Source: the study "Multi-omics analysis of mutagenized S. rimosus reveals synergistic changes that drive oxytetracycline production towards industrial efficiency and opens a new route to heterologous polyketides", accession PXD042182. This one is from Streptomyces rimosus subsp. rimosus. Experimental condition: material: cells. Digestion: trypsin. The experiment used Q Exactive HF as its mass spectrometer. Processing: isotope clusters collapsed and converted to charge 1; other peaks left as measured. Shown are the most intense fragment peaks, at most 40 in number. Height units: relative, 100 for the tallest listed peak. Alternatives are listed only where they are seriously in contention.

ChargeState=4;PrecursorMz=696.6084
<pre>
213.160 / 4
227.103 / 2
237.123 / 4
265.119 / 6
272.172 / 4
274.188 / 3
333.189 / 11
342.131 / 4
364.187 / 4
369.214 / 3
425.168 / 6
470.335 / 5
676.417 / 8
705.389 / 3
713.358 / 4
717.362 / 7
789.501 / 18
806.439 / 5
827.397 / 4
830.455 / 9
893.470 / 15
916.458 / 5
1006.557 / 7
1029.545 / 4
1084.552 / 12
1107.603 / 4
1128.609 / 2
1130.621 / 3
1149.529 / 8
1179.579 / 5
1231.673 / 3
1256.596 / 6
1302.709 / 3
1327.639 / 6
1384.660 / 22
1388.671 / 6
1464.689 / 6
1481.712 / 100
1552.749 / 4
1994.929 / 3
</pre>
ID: LQALHLLPEDTAPGAGDSAGRPAPDGTR (strong)
Modifications: none | Explained intensity: 66% | Cleavages seen: 12 of 27 | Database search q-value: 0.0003 | Taxon: Streptomyces rimosus | Measured neutral mass: 2782.404 Da
Interpreted peaks: int. PE = 227.10, y3 = 333.19, int. PED = 342.13, b6 = 676.42, y7 = 713.36, b7 = 789.50, y18^2 = 827.40, y11 = 1084.55, b10 = 1130.62, y24^2 = 1179.58, b11 = 1231.67, y13 = 1256.60, b12 = 1302.71, y14 = 1327.64, y15 = 1384.66, y16-NH3 = 1464.69, y16 = 1481.71, y17 = 1552.75, y21 = 1994.93